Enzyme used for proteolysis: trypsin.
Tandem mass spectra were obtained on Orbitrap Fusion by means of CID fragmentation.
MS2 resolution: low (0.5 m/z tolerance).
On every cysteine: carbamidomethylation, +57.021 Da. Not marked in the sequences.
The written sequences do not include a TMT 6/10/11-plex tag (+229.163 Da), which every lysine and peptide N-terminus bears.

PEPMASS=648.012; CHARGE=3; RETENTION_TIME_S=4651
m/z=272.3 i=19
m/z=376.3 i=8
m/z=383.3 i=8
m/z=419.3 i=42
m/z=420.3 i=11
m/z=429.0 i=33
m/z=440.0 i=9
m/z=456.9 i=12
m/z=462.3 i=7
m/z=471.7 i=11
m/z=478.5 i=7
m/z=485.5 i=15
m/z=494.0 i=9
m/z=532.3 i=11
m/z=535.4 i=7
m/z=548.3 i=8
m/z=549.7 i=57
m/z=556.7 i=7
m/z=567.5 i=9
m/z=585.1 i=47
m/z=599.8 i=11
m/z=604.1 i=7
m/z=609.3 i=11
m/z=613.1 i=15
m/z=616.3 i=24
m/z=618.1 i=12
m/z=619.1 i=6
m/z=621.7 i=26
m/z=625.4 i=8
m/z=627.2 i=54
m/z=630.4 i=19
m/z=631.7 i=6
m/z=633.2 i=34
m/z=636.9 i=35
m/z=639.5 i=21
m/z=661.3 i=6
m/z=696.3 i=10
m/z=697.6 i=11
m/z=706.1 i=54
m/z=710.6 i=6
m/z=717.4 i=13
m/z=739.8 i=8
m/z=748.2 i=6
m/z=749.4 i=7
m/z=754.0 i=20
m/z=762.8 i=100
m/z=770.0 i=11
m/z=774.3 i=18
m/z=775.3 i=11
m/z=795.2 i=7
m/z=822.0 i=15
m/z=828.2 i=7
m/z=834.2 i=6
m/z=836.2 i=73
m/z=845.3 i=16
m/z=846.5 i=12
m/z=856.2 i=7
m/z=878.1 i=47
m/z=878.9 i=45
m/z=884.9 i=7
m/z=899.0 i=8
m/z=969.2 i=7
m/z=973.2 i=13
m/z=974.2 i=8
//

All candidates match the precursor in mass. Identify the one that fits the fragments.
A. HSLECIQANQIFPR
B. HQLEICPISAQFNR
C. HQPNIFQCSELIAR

Option A, HSLECIQANQIFPR. Series b and y, matched ions: 18 for A, 2 for B and 3 for C.

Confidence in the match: almost certain
Fragment ions: {"b11++": 762.8, "b12++": 836.2, "b7++": 549.7, "b10++": 706.1, "b8++": 585.1, "y3": 419.3, "b5++": 429.0, "y2": 272.3, "y6": 774.3, "y7": 845.3, "y8": 973.2, "y3 isotope": 420.3, "y4": 532.3, "y6 isotope": 775.3, "b4": 696.3, "y8 isotope": 974.2, "b6": 969.2, "b5": 856.2}